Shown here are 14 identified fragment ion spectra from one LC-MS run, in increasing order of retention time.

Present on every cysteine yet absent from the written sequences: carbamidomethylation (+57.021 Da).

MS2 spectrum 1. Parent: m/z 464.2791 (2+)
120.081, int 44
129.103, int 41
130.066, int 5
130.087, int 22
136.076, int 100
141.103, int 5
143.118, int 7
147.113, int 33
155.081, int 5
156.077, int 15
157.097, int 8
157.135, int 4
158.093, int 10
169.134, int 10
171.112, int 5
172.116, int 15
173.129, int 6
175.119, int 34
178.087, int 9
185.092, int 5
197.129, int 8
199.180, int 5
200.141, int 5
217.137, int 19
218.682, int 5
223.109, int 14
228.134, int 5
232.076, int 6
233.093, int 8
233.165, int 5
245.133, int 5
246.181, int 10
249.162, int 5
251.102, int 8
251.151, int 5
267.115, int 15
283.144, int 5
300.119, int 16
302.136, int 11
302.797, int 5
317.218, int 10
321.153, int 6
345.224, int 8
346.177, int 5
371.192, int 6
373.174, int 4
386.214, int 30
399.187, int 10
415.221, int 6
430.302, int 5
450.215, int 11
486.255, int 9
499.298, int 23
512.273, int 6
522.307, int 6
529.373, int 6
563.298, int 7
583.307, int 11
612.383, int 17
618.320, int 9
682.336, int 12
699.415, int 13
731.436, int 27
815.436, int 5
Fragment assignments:
129.10 y1-18
130.09 y1-17
147.11 y1
169.13 a2
197.13 b2
246.18 y2
317.22 y3
371.19 a4
399.19 b4
430.30 y4
529.37 y5
731.44 y7
Match: VPSDVLAVK [0.99]
Modified residues: none | Formula: C42H74N10O13 | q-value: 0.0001 | Source protein: Phosphoenolpyruvate carboxylase (ppc, B4F183)

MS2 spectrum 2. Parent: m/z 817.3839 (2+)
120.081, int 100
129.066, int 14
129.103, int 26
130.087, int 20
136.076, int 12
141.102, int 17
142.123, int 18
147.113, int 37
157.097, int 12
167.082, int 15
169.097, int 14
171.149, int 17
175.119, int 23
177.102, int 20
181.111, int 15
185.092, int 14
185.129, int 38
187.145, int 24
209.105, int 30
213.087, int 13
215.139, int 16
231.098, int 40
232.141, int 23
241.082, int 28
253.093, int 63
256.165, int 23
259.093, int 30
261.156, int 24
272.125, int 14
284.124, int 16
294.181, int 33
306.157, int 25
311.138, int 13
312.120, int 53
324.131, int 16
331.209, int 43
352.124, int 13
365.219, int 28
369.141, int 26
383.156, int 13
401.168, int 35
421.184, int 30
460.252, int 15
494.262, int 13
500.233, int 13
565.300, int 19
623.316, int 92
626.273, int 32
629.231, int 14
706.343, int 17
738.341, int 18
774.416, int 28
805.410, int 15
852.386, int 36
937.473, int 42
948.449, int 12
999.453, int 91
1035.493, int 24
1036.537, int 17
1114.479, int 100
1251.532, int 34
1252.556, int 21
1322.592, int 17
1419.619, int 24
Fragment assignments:
120.08 F immonium
129.10 internal-VG-28
136.08 Y immonium
141.10 internal-PA-28
157.10 internal-VG
169.10 internal-PA
175.12 y1
187.15 a2
209.11 internal-AH
215.14 b2
232.14 y2
253.09 internal-HD
294.18 b3-18
306.16 internal-PAH
324.13 internal-AHD
331.21 y3
365.22 b4-18
421.18 internal-PAHD
460.25 y4
500.23 y8(2+)
623.32 y5
626.27 y10(2+)
738.34 y6
852.39 y7
999.45 y8
1114.48 y9
1251.53 y10
1419.62 y12
Match: ITPAHDFNDYEVGR [0.99]
Modified residues: none | Formula: C72H104N20O24 | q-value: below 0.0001 | Source protein: Valine--tRNA ligase (valS, B4F2M9)

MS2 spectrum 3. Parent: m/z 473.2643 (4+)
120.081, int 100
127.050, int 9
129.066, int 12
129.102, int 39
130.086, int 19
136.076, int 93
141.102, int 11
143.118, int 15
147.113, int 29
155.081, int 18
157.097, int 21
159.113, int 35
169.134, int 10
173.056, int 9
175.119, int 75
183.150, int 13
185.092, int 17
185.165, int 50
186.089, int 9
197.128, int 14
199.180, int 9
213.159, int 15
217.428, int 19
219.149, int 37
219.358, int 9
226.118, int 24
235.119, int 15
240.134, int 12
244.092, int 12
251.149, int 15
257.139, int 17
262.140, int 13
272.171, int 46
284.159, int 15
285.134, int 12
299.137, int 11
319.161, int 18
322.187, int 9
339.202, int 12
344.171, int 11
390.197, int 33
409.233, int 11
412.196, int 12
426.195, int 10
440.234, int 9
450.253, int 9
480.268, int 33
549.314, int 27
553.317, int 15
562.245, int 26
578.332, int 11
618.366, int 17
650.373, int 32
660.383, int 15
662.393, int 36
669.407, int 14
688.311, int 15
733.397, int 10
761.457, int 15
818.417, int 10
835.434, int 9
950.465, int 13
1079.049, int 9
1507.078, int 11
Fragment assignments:
120.08 b2-18(2+)
175.12 y1
240.13 b2-17
272.17 y2
322.19 internal-IAH
339.20 b6-17(2+)
409.23 y3
480.27 y4
578.33 b5-17
650.37 y6
Match: QKPQLVFVDGQGIAHPR [0.90]
Modified residues: none | Formula: C85H136N26O23 | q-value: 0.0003 | Source protein: Endonuclease V (nfi, B4EYT7)

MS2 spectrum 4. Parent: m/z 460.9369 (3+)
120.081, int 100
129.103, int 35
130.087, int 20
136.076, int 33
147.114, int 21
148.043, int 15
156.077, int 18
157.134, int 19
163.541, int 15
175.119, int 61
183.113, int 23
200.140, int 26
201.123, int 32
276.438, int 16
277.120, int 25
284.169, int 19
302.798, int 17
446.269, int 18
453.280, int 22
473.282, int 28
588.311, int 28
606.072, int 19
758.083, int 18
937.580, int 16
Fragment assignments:
175.12 y1
453.28 b4
473.28 y4
588.31 y5
Match: KPNILNIDNIAR [0.90]
Modified residues: none | Formula: C60H105N19O18 | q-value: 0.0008 | Source protein: ADP compounds hydrolase (nudE, B4F029)

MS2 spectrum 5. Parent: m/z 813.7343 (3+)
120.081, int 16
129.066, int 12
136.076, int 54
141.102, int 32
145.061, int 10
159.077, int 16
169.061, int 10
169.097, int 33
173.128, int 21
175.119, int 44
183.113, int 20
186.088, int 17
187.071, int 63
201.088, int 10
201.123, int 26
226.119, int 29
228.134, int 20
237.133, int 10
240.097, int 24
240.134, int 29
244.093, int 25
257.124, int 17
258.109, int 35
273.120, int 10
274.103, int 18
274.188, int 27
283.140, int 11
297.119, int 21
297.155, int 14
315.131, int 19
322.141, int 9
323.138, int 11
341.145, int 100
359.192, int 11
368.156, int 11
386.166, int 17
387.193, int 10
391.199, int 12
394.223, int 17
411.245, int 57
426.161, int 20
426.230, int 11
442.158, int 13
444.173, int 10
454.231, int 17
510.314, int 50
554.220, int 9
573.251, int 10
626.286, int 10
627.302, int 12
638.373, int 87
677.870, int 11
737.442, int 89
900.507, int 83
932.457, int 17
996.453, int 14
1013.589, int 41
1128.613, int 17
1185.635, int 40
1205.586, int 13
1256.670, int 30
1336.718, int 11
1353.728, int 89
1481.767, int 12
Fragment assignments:
129.07 internal-AG
136.08 Y immonium
141.10 internal-AP-28
145.06 internal-SG
159.08 internal-GE-28
169.06 internal-GE-18
169.10 internal-AP
173.13 a2
175.12 y1
183.11 b2-18
186.09 internal-QG
187.07 internal-GE
201.09 internal-EA
201.12 b2
226.12 internal-GAP
228.13 internal-VQ
237.13 internal-VH
240.10 internal-EQ-18
240.13 b3-18
244.09 internal-GEG
257.12 internal-QGA
258.11 internal-EQ
274.10 internal-SGE
274.19 y2
297.12 internal-GEQ-18
297.16 internal-GAPA
315.13 internal-GEQ
341.15 internal-PAGD
359.19 a4
386.17 internal-AGEQ
387.19 b4
391.20 internal-YVQ
394.22 y3-17
411.25 y3
454.23 internal-PAGDL
510.31 y4
573.25 b6
626.29 b7-18
638.37 y5
737.44 y6
900.51 y7
1013.59 y8
1128.61 y9
1185.64 y10
1256.67 y11
1353.73 y12
Match: LSGEGEAGEQGAPAGDLYVQVHVR [0.99]
Modified residues: none | Formula: C104H163N31O37 | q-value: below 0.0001 | Source protein: Chaperone protein DnaJ (dnaJ, B4F2V6)

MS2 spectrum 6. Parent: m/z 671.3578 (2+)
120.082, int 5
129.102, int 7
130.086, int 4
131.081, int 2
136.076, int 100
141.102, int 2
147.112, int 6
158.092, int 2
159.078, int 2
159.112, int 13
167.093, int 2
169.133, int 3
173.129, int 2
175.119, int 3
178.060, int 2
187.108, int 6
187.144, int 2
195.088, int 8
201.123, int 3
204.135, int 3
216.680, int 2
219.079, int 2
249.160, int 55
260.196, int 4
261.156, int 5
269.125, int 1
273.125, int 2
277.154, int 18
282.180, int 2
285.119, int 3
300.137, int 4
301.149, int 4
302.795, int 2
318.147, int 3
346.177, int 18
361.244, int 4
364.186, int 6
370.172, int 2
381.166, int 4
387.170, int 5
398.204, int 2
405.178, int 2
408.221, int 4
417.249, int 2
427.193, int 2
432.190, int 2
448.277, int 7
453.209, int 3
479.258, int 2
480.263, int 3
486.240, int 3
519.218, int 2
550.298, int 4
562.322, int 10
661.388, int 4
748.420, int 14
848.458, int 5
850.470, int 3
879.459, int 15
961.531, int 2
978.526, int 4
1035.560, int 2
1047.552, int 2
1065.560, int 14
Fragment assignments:
129.10 y1-18
130.09 y1-17
136.08 Y immonium
147.11 y1
159.11 internal-SV-28
173.13 internal-LS-28
187.11 internal-SV
201.12 internal-LS
219.08 internal-MS
249.16 a2
260.20 y2
277.15 b2
300.14 internal-SVM-18
301.15 internal-SVN
318.15 internal-SVM
346.18 b3-18
361.24 y3
364.19 b3
405.18 internal-SVMS
432.19 internal-MSVN
448.28 y4
562.32 y5
661.39 y6
748.42 y7
879.46 y8
978.53 y9
1047.55 y10-18
1065.56 y10
Match: YLSVMSVNSTLK [0.99]
Modified residues: none | Formula: C59H100N14O19S | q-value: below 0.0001 | Source protein: Exported protein (PMI1965, B4F0I3)
Probably mixed in: SAM(+15.99)GQSLVAAFGGK (2+), giving b2 159.08, y2 204.14, y3 261.16, y4 408.22, y5 479.26, y6 550.30

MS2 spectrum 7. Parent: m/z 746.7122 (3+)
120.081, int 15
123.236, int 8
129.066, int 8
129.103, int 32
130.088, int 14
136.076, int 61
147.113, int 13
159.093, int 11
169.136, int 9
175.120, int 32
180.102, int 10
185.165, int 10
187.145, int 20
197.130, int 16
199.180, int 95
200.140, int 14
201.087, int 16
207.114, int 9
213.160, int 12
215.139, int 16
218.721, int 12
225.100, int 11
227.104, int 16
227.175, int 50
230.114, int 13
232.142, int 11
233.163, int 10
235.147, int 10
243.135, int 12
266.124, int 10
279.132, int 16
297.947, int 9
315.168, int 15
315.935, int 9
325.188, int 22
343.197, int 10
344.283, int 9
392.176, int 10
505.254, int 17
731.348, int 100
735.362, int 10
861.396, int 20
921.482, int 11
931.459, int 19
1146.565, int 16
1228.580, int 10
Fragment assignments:
175.12 y1
199.18 a2
227.18 b2
232.14 y2
315.17 internal-NSL
392.18 y3
505.25 y4
731.35 y6
931.46 y8
1146.57 y10
Match: IIEAAELSHQTNSLPEICGR [0.90]
Modified residues: only the fixed ones | Formula: C94H156N28O33S | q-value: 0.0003 | Source protein: Glutamate synthase [NADPH] small chain (gltD, B4EXM6)

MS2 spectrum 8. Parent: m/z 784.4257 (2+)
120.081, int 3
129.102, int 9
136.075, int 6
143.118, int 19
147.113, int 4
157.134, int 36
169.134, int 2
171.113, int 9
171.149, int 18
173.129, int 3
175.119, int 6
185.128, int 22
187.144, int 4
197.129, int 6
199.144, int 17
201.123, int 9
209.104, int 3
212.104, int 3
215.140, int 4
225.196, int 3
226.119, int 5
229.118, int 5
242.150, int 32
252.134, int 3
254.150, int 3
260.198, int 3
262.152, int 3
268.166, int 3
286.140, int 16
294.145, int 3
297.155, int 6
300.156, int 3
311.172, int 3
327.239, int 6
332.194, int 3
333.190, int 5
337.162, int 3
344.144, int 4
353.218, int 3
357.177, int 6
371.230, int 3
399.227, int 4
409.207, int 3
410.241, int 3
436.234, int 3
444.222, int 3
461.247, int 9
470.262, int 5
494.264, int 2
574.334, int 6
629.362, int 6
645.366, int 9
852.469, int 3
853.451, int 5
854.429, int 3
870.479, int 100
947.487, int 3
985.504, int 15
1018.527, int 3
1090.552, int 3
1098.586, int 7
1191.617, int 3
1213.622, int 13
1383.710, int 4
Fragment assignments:
143.12 internal-IG-28
157.13 a2
171.11 internal-IG
175.12 y1
185.13 b2
201.12 internal-ID-28
226.12 internal-PQ
229.12 internal-ID
242.15 b3
262.15 y2
286.14 internal-GID
297.16 internal-PQA
333.19 y3
344.14 internal-DID
399.23 internal-IGID
410.24 internal-PQAI
444.22 y4-17
461.25 y4
470.26 b5
574.33 y5
645.37 y6
852.47 y8-18
853.45 y8-17
870.48 y8
985.50 y9
1098.59 y10
1213.62 y11
1383.71 y13
Match: AIGIDIDPQAIQASR [0.99]
Modified residues: none | Formula: C67H114N20O23 | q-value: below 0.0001 | Source protein: Ribosomal protein L11 methyltransferase (prmA, B4EX23)

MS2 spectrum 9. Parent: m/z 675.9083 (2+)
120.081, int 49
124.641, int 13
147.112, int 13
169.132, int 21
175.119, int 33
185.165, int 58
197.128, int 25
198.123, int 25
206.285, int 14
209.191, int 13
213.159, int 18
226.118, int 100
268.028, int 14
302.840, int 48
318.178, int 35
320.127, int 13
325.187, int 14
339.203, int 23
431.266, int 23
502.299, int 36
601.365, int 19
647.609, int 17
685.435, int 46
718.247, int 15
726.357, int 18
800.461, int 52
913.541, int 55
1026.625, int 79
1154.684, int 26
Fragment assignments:
169.13 a2
175.12 y1
197.13 b2
325.19 b3
339.20 internal-PQL
685.44 y6
800.46 y7
913.54 y8
1026.63 y9
1154.68 y10
Match: VPQLIDNLLAVR [0.99]
Modified residues: none | Formula: C61H107N17O17 | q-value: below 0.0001 | Source protein: Fatty acid metabolism regulator protein (fadR, B4EXU3)

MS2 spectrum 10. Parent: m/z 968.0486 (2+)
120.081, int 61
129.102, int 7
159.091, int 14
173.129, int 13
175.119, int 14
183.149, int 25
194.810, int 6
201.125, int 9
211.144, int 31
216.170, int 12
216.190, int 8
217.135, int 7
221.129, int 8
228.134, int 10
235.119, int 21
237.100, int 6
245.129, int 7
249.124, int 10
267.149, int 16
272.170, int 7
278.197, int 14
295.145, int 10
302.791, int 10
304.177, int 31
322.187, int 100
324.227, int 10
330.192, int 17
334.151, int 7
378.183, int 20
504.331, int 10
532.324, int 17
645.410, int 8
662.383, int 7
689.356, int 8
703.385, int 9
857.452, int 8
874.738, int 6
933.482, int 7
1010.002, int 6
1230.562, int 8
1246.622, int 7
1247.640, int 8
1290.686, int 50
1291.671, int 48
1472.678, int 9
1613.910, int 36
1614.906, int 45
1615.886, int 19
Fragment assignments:
120.08 F immonium
159.09 W immonium
175.12 y1
183.15 internal-PI-28
211.14 internal-PI
217.14 internal-PF-28
235.12 internal-HP
245.13 internal-PF
304.18 b3-18
322.19 b3
324.23 internal-PII
504.33 a5
532.32 b5
645.41 b6
689.36 internal-PFITET
703.39 y5
933.48 y7
1290.69 y10
1613.91 y13
1614.91 b14-18
Match: LAHPIIPFITETIWQR [0.90]
Modified residues: none | Formula: C93H143N23O22 | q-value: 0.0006 | Source protein: Valine--tRNA ligase (valS, B4F2M9)

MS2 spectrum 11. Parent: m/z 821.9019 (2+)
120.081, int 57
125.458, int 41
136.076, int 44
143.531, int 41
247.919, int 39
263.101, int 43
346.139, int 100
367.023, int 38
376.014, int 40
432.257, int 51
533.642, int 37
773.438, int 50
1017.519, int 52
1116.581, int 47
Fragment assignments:
120.08 F immonium
136.08 Y immonium
263.10 b2
346.14 b3-18
432.26 y4
773.44 y7
1017.52 y9
1116.58 y10
Match: DFTYVEDIVEGVTR [0.90]
Modified residues: none | Formula: C73H111N17O26 | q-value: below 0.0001 | Source protein: Nucleotide sugar epimerase (wbnF, B4F144)

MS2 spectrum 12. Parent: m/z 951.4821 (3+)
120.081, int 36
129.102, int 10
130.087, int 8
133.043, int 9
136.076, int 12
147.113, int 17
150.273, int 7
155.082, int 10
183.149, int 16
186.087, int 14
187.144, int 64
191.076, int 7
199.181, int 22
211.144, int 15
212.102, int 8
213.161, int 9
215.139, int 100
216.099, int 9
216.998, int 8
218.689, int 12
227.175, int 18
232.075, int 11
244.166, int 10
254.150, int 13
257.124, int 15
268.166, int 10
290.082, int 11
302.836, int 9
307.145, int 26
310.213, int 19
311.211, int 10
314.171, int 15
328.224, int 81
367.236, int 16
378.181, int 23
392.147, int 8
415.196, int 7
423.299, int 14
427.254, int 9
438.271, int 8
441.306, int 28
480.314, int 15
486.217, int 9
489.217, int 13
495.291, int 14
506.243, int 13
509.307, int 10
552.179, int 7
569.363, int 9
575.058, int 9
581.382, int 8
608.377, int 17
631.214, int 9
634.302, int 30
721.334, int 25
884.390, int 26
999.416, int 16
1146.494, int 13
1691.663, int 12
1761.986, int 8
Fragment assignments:
120.08 F immonium
129.10 y1-18
130.09 y1-17
133.04 C(cam) immonium
136.08 Y immonium
147.11 y1
155.08 internal-GP
183.15 internal-PI-28
186.09 internal-GQ
187.14 a2
199.18 internal-IL-28
211.14 internal-PI
213.16 internal-IV
215.14 b2
216.10 internal-SGA
227.18 internal-IL
232.08 internal-AC
257.12 internal-GQA
268.17 internal-GPI
290.08 internal-CE
307.15 y2
310.21 b3-18
328.22 b3
367.24 internal-GPIV
378.18 y3
392.15 internal-EFD
423.30 b4-18
441.31 b4
489.22 y4-17
506.24 y4
552.18 internal-CEFD
608.38 internal-PIVIGQ
634.30 y6
721.33 y7
884.39 y8
999.42 y9
1146.49 y10
1691.66 y15
Match: TILILGAGPIVIGQACEFDYSGAQACK [0.99]
Modified residues: only the fixed ones | Formula: C126H202N32O39S2 | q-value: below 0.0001 | Source protein: Carbamoyl phosphate synthase large chain (carB, B4F2U1)

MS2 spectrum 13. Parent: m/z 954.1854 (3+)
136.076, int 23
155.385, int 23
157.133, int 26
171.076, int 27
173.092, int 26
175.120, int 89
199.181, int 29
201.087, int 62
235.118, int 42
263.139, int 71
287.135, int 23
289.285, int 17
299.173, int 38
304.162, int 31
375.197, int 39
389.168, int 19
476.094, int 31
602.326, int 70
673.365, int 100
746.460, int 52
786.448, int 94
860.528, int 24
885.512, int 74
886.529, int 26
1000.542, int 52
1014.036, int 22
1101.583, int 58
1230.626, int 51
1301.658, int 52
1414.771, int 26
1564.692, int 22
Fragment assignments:
173.09 internal-TA
175.12 y1
199.18 a2
201.09 internal-AE
235.12 internal-PH
287.14 y2-17
299.17 internal-LAN
304.16 y2
375.20 y3
389.17 internal-TSAE
602.33 y5
673.37 y6
746.46 b7
786.45 y7
885.51 y8
1000.54 y9
1101.58 y10
1230.63 y11
1301.66 y12
1414.77 y13
Match: LLPHLTALQTSAEALAETDVLANLAER [0.99]
Modified residues: none | Formula: C125H210N34O42 | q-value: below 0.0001 | Source protein: DNA mismatch repair protein MutS (mutS, B4F220)

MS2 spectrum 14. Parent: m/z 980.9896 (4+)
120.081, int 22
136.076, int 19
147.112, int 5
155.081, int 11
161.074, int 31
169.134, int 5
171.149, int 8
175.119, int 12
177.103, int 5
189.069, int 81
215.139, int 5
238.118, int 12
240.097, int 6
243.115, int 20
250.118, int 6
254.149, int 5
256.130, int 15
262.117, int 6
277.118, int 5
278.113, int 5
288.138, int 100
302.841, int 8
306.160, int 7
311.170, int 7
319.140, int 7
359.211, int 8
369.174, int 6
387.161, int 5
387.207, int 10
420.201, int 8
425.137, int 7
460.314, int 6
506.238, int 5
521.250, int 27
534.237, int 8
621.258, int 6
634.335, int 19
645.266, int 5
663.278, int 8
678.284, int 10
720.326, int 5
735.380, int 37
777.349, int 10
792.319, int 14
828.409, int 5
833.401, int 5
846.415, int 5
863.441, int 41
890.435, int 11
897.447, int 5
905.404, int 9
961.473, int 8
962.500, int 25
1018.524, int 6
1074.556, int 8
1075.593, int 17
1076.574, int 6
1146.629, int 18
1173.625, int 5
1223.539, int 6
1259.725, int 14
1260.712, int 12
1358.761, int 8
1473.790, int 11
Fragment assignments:
120.08 F immonium
136.08 Y immonium
155.08 internal-PG
161.07 a2
175.12 y1
189.07 b2
215.14 internal-TL
238.12 internal-PGT-18
250.12 internal-NY-28
254.15 internal-VPG
256.13 internal-PGT
262.12 internal-FN
277.12 internal-FE
278.11 internal-NY
288.14 b3
306.16 y2
319.14 internal-GFN
359.21 a4
369.17 internal-GPVD
387.21 b4
420.20 y3
506.24 internal-PVDGH
521.25 y4
534.24 internal-PGTMF
634.34 y5
663.28 internal-PGTMFE
735.38 y6
846.42 y7-17
863.44 y7
962.50 y8
1018.52 y19(2+)
1075.59 y9
1146.63 y10
1259.73 y11
Match: GMVVPGTMFEELGFNYIGPVDGHDVIALVQTLTNMR [0.90]
Modified residues: none | Formula: C175H274N44O52S3 | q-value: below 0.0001 | Source protein: 1-deoxy-D-xylulose-5-phosphate synthase (dxs, B4EU31)

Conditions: Organisms in this study: Candida albicans and Proteus mirabilis HI4320. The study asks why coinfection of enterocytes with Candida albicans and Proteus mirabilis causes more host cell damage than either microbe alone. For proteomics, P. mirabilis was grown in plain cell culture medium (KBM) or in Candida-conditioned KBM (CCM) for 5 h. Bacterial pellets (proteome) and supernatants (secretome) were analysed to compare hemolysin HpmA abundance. The sample: strain: HI4320; medium: KBM cell culture medium; treatment: none (unconditioned medium); time: 5 h. Digestion was done with trypsin. The measurements were made on Q Exactive HF.